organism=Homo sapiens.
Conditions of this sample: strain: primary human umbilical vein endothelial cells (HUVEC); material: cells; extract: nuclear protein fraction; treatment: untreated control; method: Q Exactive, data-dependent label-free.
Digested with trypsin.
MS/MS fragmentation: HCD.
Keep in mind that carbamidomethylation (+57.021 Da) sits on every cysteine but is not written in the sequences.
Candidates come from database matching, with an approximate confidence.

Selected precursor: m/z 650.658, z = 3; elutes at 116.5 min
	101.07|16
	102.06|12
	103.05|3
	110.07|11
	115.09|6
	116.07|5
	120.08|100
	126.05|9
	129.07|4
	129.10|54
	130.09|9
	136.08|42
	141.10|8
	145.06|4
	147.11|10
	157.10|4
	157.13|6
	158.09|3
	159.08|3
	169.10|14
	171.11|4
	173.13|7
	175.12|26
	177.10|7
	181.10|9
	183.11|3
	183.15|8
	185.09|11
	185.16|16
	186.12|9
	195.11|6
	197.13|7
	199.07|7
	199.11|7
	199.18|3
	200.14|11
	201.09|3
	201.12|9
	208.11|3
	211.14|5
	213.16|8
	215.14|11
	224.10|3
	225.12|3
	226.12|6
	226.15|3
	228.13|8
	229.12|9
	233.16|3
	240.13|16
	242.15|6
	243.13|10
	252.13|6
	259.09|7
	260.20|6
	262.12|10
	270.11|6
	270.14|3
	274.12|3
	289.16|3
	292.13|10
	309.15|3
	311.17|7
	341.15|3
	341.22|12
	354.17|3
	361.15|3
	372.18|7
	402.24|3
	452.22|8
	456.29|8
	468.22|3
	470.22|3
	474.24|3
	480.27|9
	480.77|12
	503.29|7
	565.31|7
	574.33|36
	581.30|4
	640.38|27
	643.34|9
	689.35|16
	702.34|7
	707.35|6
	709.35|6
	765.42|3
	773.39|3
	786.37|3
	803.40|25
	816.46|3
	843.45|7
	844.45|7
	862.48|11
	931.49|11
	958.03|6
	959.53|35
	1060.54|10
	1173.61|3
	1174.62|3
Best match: SGFNLEELEKNN(+0.98)AQSIR
Match probability: 98%
Modifications: deamidation on N12; Formula: C82H132N24O31; Monoisotopic mass: 1948.9490 Da; Organism: Homo sapiens; Order not fixed by the main ion series: S1-G2, N4-L8, Q14-I16
Assigned peaks: 101.07 -> immonium Q; 102.06 -> immonium E; 120.08 -> immonium F; 145.06 -> b2; 158.09 -> y1-17; 175.12 -> y1; 274.12 -> b3-18; 292.13 -> b3; 354.17 -> internal LEE-18; 372.18 -> internal LEE; 503.29 -> y4; 574.33 -> y5; 689.35 -> y6; 707.35 -> y12-18^2; 786.37 -> y7-17; 803.40 -> y7; 931.49 -> y8; 1060.54 -> y9